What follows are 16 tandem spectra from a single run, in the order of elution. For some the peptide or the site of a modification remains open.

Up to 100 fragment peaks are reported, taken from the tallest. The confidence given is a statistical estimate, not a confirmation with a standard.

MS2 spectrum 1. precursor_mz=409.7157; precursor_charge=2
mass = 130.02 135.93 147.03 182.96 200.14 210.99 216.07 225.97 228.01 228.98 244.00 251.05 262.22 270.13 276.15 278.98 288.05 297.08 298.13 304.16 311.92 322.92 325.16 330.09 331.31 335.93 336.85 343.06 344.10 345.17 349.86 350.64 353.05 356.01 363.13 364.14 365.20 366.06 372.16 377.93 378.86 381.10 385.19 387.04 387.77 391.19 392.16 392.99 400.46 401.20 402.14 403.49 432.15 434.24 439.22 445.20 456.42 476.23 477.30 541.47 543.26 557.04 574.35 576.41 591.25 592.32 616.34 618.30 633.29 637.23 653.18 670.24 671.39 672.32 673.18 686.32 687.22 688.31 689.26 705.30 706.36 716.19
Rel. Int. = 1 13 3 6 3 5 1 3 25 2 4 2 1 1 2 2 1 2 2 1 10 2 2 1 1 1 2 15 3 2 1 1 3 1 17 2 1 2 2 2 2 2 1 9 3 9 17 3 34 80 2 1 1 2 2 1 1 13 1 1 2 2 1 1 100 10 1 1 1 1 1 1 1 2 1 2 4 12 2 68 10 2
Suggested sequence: INDLSEK (0.99)
Labelled peaks:
- y1, 147.03
- y2, 276.15
- y3, 363.13
- y4, 476.23
- y5, 591.25
- y6, 705.30
- y6^2+, 353.05
- b2, 228.01
- b3, 343.06
- y6-18, 687.22
- y6-17, 688.31
- b2-17, 210.99
- a2, 200.14
- parent-18^2+, 401.20
- y3 isotope, 364.14
- y4 isotope, 477.30
- y5 isotope, 592.32
- y6-17 isotope, 689.26
- y6 isotope, 706.36

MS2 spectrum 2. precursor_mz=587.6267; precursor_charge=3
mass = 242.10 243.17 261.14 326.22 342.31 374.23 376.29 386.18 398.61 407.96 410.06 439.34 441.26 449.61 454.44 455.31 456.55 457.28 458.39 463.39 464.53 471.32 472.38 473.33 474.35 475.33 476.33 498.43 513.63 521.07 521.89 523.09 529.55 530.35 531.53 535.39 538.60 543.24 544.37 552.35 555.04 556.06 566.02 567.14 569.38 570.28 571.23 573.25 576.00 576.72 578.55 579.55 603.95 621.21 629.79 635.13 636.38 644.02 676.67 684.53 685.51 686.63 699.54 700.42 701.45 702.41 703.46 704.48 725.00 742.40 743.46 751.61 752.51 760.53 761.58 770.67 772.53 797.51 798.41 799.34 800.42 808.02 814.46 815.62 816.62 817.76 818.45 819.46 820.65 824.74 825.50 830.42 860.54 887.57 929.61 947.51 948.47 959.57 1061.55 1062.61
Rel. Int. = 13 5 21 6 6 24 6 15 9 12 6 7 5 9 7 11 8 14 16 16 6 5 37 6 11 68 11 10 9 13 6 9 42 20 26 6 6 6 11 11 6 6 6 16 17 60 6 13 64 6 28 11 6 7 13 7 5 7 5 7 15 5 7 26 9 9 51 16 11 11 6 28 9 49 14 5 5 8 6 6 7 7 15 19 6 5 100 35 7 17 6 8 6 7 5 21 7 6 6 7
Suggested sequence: IKAGGGTN[Deamidated]NEDDLTLGGK (0.80); or IKAGGGTNN[Deamidated]EDDLTLGGK (0.15)
The site of the modification is ambiguous.
Labelled peaks (top candidate):
- y3, 261.14
- y4, 374.23
- y5, 475.33
- y7, 703.46
- y8, 818.45
- y9, 947.51
- y9^2+, 474.35
- y10, 1061.55
- y10^2+, 531.53
- y15^2+, 725.00
- y16^2+, 760.53
- y17^2+, 824.74
- b8, 700.42
- b9, 814.46
- b9^2+, 407.96
- b10^2+, 472.38
- b11^2+, 529.55
- b13^2+, 644.02
- b17^2+, 808.02
- y5-18, 457.28
- y8-18, 800.42
- b10-18^2+, 463.39
- b14-18^2+ or y7-18, 685.51
- y5 isotope, 476.33
- b8 isotope, 701.45
- y7 isotope, 704.48
- y8 isotope, 819.46
- y9 isotope, 948.47

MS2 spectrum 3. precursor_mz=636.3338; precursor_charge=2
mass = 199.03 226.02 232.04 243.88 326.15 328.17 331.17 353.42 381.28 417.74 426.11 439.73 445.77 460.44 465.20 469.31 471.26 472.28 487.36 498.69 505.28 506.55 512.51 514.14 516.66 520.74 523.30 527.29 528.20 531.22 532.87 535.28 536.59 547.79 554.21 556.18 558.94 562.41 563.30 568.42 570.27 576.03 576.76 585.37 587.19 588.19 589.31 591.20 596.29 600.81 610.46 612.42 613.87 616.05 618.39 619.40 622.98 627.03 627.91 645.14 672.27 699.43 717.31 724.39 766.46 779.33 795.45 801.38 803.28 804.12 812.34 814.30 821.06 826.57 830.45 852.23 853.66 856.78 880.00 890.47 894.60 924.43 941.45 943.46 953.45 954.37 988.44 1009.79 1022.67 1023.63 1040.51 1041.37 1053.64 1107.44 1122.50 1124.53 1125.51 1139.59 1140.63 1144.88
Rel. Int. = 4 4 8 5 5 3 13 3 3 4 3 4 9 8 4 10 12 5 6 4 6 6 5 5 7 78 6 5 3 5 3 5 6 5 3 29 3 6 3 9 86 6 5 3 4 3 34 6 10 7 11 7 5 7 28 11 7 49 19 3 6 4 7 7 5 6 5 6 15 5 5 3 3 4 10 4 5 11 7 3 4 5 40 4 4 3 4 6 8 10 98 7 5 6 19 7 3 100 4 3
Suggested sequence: LIGNASANAEVVN (0.99)
Labelled peaks:
- y2, 232.04
- y3, 331.17
- y4, 460.44
- y5, 531.22
- y8, 803.28
- y10, 988.44
- b5, 469.31
- b6, 556.18
- b9, 812.34
- b10, 941.45
- b11, 1040.51
- b12, 1139.59
- b4-17, 381.28
- b7-17, 610.46
- b8-17, 724.39
- b9-17, 795.45
- b10-17, 924.43
- b11-17, 1023.63
- b12-17, 1122.50
- parent-18^2+, 627.03
- y8 isotope, 804.12
- b11 isotope, 1041.37

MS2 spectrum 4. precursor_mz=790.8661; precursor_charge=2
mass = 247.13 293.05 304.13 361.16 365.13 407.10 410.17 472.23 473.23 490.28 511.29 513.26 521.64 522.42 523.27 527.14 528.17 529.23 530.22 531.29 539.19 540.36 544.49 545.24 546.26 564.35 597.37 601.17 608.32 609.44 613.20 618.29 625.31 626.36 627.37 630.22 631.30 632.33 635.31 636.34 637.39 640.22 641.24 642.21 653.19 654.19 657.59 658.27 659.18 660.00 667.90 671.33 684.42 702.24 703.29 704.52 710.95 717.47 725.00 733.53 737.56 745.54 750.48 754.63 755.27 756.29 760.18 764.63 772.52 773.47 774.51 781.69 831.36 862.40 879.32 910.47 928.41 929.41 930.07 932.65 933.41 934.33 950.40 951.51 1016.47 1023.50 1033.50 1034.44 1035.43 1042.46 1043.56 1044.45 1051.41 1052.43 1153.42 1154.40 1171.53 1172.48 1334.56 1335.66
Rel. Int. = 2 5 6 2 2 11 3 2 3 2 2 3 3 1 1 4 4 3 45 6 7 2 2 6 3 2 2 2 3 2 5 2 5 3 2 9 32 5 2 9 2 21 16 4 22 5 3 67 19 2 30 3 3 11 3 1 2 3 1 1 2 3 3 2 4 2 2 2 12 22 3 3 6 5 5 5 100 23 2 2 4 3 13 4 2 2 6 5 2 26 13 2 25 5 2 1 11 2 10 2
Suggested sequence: FVYENPEATPEER (0.99)
Labelled peaks:
- y2, 304.13
- y4, 530.22
- y5, 631.30
- y6, 702.24
- y7, 831.36
- y8, 928.41
- y9, 1042.46
- y10, 1171.53
- y11, 1334.56
- y11^2+, 667.90
- b2, 247.13
- b3, 410.17
- b4, 539.19
- b5, 653.19
- b7, 879.32
- b8, 950.40
- b9, 1051.41
- y5-18, 613.20
- y7-18^2+, 407.10
- y8-18, 910.47
- b5-17, 636.34
- b7-17, 862.40
- b8-17, 933.41
- b9-18, 1033.50
- a4, 511.29
- a5, 625.31
- y4 isotope, 531.29
- b4 isotope, 540.36
- y5 isotope, 632.33
- b5-17 isotope, 637.39
- b5 isotope, 654.19
- y6 isotope, 703.29
- y8 isotope, 929.41
- b8-17 isotope, 934.33
- b8 isotope, 951.51
- y9 isotope, 1043.56
- b9 isotope, 1052.43
- y10 isotope, 1172.48
- y11 isotope, 1335.66

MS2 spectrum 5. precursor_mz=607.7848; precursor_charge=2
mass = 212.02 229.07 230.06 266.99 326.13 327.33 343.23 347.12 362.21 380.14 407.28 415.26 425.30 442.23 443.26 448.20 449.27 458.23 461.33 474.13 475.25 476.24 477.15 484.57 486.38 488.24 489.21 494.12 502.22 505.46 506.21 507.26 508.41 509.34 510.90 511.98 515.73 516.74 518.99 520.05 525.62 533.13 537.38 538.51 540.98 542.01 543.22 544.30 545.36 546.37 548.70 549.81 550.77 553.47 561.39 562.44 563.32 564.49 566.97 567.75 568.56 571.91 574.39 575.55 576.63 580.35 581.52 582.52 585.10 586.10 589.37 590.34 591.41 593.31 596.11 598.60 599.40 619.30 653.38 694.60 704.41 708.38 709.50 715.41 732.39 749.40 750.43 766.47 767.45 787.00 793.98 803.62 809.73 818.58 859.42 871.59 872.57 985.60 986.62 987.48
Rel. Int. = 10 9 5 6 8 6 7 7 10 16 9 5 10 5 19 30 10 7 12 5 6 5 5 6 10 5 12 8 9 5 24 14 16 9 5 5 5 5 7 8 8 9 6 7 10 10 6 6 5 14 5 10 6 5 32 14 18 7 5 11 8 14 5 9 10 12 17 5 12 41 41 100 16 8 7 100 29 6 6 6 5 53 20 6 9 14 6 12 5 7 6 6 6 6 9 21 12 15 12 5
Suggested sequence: NNNYFITDGR via the M+1 peak (0.99)
Labelled peaks:
- y3, 347.12
- y4, 448.20
- y5, 561.39
- y6, 708.38
- y7, 871.59
- y8, 985.60
- b2, 229.07
- b3, 343.23
- b4, 506.21
- b5, 653.38
- b6, 766.47
- y5-17, 544.30
- b2-17, 212.02
- b3-17, 326.13
- b4-18, 488.24
- b4-17, 489.21
- b6-17, 749.40
- parent-18^2+, 598.60
- y4 isotope, 449.27
- y5 isotope, 562.44
- y6 isotope, 709.50
- b6-17 isotope, 750.43
- b6 isotope, 767.45
- y7 isotope, 872.57

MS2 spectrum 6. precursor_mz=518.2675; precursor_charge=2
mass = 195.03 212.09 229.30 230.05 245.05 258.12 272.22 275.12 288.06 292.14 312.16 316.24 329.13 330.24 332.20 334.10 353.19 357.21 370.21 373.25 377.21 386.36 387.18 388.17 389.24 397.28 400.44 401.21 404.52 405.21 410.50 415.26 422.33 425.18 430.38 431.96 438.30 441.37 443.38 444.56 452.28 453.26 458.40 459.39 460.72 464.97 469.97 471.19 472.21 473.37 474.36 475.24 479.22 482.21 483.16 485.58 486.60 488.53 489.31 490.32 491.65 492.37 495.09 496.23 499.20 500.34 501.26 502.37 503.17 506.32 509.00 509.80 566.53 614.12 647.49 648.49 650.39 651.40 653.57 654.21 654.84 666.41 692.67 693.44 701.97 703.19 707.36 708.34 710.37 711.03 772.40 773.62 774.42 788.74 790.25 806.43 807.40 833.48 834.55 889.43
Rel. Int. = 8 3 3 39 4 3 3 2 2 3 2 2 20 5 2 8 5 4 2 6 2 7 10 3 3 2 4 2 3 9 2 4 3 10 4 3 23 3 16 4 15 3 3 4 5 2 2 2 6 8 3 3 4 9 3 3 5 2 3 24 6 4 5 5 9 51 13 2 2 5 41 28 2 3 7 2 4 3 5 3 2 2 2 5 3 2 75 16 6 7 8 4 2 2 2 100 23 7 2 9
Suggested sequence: TQVGMPFQK (0.98)
Labelled peaks:
- y2, 275.12
- y3, 422.33
- y5, 650.39
- y6, 707.36
- y7, 806.43
- b2, 230.05
- b3, 329.13
- b8, 889.43
- y2-17, 258.12
- y3-17, 405.21
- b2-18, 212.09
- b3-17, 312.16
- b5-18, 499.20
- parent-18^2+, 509.00
- y6 isotope, 708.34
- y7 isotope, 807.40

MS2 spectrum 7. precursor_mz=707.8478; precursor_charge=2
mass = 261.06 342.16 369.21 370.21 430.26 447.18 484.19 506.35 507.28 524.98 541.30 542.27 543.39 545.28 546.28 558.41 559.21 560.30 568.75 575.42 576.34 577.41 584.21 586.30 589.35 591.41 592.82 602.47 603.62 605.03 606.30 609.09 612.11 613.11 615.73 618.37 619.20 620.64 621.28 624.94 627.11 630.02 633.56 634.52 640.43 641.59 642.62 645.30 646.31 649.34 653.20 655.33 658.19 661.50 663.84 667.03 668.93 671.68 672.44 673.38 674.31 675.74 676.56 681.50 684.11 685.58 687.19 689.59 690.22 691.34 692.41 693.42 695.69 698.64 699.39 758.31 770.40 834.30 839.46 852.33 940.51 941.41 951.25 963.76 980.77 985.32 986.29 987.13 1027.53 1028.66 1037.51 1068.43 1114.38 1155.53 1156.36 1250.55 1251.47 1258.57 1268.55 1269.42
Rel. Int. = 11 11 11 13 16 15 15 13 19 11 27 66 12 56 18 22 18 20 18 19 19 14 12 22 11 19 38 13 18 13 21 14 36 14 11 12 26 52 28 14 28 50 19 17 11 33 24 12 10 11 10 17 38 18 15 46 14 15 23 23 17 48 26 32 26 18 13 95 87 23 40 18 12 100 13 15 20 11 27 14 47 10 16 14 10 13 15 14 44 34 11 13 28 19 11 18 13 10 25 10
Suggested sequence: VGSGSSTM[Oxidation]FN[Deamidated]GIIK (0.99)
Labelled peaks:
- y4, 430.26
- y5, 545.28
- y6, 692.41
- y7, 839.46
- y8, 940.51
- y9, 1027.53
- y11^2+, 586.30
- y12, 1258.57
- y12^2+, 630.02
- y13^2+, 658.19
- b10, 985.32
- b12, 1155.53
- b13, 1268.55
- b5-18, 370.21
- b9-18, 852.33
- b13-18, 1250.55
- a6, 447.18
- parent-18^2+, 698.64
- y5 isotope, 546.28
- y6 isotope, 693.42
- y8 isotope, 941.41
- y9 isotope, 1028.66
- b12 isotope, 1156.36
- b13-18 isotope, 1251.47
- b13 isotope, 1269.42

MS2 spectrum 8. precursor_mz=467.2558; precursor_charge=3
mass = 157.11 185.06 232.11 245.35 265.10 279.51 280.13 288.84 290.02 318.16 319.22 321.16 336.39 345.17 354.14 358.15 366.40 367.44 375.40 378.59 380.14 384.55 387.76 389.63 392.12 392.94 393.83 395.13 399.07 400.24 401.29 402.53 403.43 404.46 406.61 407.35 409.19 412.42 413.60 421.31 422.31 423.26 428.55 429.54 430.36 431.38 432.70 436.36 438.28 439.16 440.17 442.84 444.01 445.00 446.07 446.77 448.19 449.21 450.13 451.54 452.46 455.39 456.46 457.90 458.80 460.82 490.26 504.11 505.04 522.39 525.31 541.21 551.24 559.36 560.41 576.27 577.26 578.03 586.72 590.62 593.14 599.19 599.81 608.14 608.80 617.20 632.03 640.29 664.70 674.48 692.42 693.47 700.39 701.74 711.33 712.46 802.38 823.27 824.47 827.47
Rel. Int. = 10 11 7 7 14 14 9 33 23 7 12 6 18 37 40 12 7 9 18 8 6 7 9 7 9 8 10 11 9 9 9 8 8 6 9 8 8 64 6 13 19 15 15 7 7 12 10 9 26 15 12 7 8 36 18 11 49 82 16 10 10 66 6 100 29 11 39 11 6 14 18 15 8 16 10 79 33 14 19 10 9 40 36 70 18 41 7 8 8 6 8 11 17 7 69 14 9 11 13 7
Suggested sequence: VQAIIN[Deamidated]ALQESGR (0.99)
Labelled peaks:
- y2, 232.11
- y3, 319.22
- y4, 448.19
- y5, 576.27
- y5^2+, 288.84
- y6^2+, 345.17
- y8^2+, 438.28
- y10^2+, 551.24
- y11^2+, 586.72
- b5, 525.31
- b6, 640.29
- b7, 711.33
- b8, 824.47
- y1-18, 157.11
- y5 isotope, 577.26
- b7 isotope, 712.46

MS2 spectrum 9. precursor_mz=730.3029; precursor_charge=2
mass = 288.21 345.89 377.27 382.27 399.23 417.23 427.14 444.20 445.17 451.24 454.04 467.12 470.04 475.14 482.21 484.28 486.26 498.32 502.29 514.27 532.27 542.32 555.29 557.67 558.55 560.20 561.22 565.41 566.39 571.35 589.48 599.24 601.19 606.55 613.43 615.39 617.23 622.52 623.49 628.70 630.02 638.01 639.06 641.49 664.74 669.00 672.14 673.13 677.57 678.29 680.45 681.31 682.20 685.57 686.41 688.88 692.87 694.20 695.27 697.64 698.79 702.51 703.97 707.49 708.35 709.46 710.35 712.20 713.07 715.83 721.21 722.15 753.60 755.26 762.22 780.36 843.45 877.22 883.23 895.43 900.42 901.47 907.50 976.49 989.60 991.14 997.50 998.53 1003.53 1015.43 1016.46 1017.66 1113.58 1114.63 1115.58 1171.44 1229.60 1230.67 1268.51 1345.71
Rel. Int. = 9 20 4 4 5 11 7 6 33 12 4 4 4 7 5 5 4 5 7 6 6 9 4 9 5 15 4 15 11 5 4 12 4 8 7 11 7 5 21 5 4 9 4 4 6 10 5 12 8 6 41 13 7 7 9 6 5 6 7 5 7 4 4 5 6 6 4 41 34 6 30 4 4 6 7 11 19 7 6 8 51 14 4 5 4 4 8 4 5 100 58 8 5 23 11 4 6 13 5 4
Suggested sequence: N[Deamidated]N[Deamidated]DVDGYDNYIR (0.98)
Labelled peaks:
- y2, 288.21
- y3, 451.24
- y4, 565.41
- y5, 680.45
- y6, 843.45
- y7, 900.42
- y8, 1015.43
- y9, 1114.63
- y9^2+, 557.67
- y10, 1229.60
- y10^2+, 615.39
- y11^2+, 673.13
- b4, 445.17
- b5, 560.20
- b6, 617.23
- b7, 780.36
- b8, 895.43
- y8-18, 997.50
- b4-18, 427.14
- b5-18, 542.32
- b6-18, 599.24
- b7-18, 762.22
- b8-18, 877.22
- b11-17, 1268.51
- a4, 417.23
- a5, 532.27
- parent-18^2+, 721.21
- b5 isotope, 561.22
- y5 isotope, 681.31
- y7 isotope, 901.47
- y8 isotope, 1016.46
- y9 isotope, 1115.58

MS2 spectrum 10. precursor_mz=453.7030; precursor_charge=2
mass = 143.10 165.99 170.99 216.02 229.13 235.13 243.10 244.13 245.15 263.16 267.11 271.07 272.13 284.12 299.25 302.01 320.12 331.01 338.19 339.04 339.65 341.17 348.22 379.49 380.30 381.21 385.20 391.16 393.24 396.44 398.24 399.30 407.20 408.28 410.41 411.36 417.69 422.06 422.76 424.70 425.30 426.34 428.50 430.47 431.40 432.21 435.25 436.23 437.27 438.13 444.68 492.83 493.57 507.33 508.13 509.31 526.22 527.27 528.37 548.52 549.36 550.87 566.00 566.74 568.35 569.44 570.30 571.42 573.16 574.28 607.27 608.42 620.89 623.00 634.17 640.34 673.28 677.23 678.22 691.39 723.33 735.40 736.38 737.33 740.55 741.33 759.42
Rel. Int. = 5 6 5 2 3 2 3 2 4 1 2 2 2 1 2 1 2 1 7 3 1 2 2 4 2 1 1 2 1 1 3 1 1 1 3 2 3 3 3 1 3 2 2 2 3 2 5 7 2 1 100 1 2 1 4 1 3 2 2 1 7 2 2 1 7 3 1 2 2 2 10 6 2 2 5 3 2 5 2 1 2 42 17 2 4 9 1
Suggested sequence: SQYFNTF (0.55)
Labelled peaks:
- y1, 165.99
- b2, 216.02
- b4, 526.22
- b5, 640.34
- b6, 741.33
- b4-18, 508.13
- parent-18^2+, 444.68

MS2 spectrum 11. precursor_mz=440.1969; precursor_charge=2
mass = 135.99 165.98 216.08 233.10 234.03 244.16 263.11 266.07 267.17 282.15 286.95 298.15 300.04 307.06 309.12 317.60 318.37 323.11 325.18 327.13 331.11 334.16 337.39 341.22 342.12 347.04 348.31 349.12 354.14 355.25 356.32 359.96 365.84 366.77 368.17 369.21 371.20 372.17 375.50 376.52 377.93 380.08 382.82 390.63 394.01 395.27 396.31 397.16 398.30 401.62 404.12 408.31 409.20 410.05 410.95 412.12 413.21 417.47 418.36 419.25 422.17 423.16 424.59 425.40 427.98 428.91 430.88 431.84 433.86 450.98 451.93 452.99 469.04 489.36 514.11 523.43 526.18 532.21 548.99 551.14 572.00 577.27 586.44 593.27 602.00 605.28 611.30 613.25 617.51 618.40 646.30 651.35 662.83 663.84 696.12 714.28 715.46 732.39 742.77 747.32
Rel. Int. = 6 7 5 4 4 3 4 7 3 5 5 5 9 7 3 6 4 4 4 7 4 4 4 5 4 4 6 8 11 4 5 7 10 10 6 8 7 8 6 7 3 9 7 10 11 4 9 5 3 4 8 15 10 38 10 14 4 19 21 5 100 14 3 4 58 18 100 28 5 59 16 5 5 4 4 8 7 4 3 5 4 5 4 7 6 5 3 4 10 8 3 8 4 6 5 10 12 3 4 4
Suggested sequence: no peptide assigned

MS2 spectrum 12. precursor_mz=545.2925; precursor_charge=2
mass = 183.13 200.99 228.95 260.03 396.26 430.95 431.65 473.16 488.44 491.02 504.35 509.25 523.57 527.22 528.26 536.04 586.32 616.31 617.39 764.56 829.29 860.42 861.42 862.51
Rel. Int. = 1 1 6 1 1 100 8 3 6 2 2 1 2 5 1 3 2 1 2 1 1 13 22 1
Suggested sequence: IDPFIN[Deamidated]ELK (0.95)
Labelled peaks:
- y5, 617.39
- y7, 861.42
- y7^2+, 430.95
- b2, 228.95
- b4, 473.16
- b5, 586.32
- y7 isotope, 862.51

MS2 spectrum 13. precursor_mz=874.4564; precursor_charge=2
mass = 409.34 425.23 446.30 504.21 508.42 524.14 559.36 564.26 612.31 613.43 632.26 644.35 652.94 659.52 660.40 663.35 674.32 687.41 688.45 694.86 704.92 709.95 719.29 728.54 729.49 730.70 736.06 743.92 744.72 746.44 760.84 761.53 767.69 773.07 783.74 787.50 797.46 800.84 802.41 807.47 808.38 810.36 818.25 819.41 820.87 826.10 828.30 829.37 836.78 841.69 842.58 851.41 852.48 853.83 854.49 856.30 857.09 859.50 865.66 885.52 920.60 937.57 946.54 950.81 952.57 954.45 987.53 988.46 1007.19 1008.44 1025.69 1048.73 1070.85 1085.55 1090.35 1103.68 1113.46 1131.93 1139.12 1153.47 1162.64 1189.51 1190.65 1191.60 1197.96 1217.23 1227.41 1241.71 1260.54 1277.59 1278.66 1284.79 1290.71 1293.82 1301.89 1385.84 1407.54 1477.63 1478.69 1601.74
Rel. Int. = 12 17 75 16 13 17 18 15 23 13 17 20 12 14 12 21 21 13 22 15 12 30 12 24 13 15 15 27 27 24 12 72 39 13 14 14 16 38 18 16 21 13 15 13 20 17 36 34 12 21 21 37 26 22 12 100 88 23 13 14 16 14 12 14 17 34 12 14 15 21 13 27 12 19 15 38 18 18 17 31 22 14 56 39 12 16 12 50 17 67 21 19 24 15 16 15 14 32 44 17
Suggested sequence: ELDLSSN[Deamidated]NISDISVLK (0.80); or ELDLSSNN[Deamidated]ISDISVLK (0.10)
The site of the modification is ambiguous.
Labelled peaks (top candidate):
- y4, 446.30
- y5, 559.36
- y6, 674.32
- y7, 761.53
- y9, 988.46
- y10, 1103.68
- y11, 1190.65
- y12, 1277.59
- b9, 987.53
- b11, 1189.51
- b15, 1601.74
- b8-18, 856.30
- parent-18^2+, 865.66
- y11 isotope, 1191.60
- y12 isotope, 1278.66

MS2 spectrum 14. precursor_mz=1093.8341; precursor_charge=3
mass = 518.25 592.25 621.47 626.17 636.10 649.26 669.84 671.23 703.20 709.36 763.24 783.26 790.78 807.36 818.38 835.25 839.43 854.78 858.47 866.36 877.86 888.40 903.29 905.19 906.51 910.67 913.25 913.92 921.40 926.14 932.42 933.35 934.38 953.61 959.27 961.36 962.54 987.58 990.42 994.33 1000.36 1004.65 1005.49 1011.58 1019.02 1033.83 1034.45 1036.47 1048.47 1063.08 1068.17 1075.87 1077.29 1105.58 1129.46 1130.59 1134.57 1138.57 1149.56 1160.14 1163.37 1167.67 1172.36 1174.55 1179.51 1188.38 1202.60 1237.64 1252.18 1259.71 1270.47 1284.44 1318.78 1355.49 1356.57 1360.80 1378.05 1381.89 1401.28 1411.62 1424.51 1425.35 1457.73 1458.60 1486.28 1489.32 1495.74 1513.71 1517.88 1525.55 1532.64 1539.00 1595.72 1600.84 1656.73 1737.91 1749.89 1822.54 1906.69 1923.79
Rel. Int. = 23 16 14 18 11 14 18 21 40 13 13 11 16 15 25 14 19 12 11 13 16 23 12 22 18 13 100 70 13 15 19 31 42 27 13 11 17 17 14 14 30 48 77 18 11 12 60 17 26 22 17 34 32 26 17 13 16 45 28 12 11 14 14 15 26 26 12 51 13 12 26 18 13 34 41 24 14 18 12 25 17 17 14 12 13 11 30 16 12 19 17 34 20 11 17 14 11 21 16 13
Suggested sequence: LGYGGATWVVYDENNNAVSYATDDGQNLSGK via the M+1 peak (0.35); or LGYGGATWVVYDENN[Deamidated]NAVSYATDDGQNLSGK (0.10); or LGYGGATWVVYDENNN[Deamidated]AVSYATDDGQNLSGK (0.10); or LGYGGATWVVYDEN[Deamidated]NNAVSYATDDGQNLSGK (0.05)
Labelled peaks (top candidate):
- y5, 518.25
- y7, 703.20
- y8, 818.38
- y9, 933.35
- y10, 1034.45
- y11, 1105.58
- y13, 1355.49
- y18^2+, 934.38
- b10, 1004.65
- b11, 1167.67
- b13, 1411.62
- b17^2+, 913.25
- b18, 1923.79
- b18^2+, 962.54
- b11-18, 1149.56
- b18-18^2+, 953.61
- y17^2+ or b16^2+, 877.86
- y15 or b14, 1525.55

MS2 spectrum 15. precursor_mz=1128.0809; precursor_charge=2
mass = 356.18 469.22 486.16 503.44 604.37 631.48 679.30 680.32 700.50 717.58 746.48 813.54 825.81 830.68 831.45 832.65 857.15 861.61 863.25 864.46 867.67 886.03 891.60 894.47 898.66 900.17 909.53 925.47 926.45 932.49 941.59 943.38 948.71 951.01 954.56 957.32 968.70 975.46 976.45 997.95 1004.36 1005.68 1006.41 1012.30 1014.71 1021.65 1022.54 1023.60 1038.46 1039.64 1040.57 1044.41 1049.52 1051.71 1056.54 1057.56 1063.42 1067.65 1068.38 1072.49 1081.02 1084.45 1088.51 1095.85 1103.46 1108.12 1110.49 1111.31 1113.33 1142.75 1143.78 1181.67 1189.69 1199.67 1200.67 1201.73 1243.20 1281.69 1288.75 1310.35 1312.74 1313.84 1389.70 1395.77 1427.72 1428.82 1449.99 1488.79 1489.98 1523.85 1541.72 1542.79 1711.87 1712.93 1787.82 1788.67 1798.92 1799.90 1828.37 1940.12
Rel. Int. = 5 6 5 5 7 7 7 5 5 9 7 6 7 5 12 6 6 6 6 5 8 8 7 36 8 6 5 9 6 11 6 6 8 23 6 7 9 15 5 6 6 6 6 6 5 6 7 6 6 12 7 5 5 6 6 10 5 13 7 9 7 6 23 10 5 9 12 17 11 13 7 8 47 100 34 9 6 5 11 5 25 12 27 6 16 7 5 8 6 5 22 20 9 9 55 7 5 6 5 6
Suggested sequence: LNNN[Deamidated]SGINN[Deamidated]IGPLTNLTQLDK (0.30); or LNN[Deamidated]NSGINN[Deamidated]IGPLTNLTQLDK (0.30); or LNNNSGIN[Deamidated]N[Deamidated]IGPLTNLTQLDK (0.20); or LN[Deamidated]NNSGINN[Deamidated]IGPLTNLTQLDK (0.15)
The site of the modification is ambiguous.
Labelled peaks (top candidate):
- y5, 604.37
- y6, 717.58
- y7, 831.45
- y8, 932.49
- y10, 1142.75
- y11, 1199.67
- y12, 1312.74
- y13, 1427.72
- y14, 1541.72
- y16, 1711.87
- y17, 1798.92
- y17^2+, 900.17
- y19^2+, 1014.71
- b9, 943.38
- b10, 1056.54
- y4-17, 486.16
- y11-18, 1181.67
- y14-18, 1523.85
- b9-18, 925.47
- b10-18, 1038.46
- y10 isotope, 1143.78
- y11 isotope, 1200.67
- y12 isotope, 1313.84
- y13 isotope, 1428.82
- y14 isotope, 1542.79
- y16 isotope, 1712.93

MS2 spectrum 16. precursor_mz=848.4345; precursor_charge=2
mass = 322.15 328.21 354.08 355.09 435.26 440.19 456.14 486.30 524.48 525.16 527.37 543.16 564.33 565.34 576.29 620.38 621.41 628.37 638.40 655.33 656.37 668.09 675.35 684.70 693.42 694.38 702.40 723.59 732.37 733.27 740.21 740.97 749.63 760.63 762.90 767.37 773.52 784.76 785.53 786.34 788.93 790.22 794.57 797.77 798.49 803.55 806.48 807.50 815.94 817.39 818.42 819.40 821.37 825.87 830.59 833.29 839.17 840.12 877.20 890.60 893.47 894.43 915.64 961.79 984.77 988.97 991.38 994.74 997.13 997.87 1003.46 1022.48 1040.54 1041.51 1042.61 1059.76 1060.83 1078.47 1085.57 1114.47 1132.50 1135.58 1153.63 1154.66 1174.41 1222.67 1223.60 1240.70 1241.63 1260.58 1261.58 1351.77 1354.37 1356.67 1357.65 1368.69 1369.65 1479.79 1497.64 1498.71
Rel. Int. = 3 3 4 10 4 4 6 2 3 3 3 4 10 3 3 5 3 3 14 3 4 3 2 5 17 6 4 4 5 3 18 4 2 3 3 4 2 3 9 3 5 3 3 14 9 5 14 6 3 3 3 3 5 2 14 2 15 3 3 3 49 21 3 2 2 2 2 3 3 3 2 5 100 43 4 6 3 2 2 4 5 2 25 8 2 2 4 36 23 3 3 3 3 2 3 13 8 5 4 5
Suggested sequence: TPQ[Deamidated]QSIFSLEELFR (0.95)
Labelled peaks:
- y2, 322.15
- y3, 435.26
- y4, 564.33
- y5, 693.42
- y6, 806.48
- y7, 893.47
- y8, 1040.54
- y9, 1153.63
- y10, 1240.70
- y11, 1368.69
- y13^2+, 797.77
- b3, 328.21
- b4, 456.14
- b5, 543.16
- b6, 656.37
- b9, 1003.46
- b10, 1132.50
- b11, 1261.58
- y5-18, 675.35
- y8-18, 1022.48
- y9-18, 1135.58
- y10-18, 1222.67
- y10-17, 1223.60
- y11-17, 1351.77
- y12-18, 1479.79
- b5-18, 525.16
- b6-18, 638.40
- b7-18, 785.53
- b10-18, 1114.47
- b12-18, 1356.67
- b12-17, 1357.65
- a6, 628.37
- parent-18^2+, 839.17
- y4 isotope, 565.34
- y5 isotope, 694.38
- y6 isotope, 807.50
- y7 isotope, 894.43
- y8 isotope, 1041.51
- y9 isotope, 1154.66
- y10 isotope, 1241.63
- y11 isotope, 1369.65

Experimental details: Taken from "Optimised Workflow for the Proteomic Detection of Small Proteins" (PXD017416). Recorded for this sample: organism: Bacillus subtilis; strain: 168 trp+; material: cells; extract: Arg-C digest; method: LTQ Orbitrap Elite, CID. MS/MS fragmentation: CID. Low-resolution MS/MS; allow 0.5 m/z on fragment masses.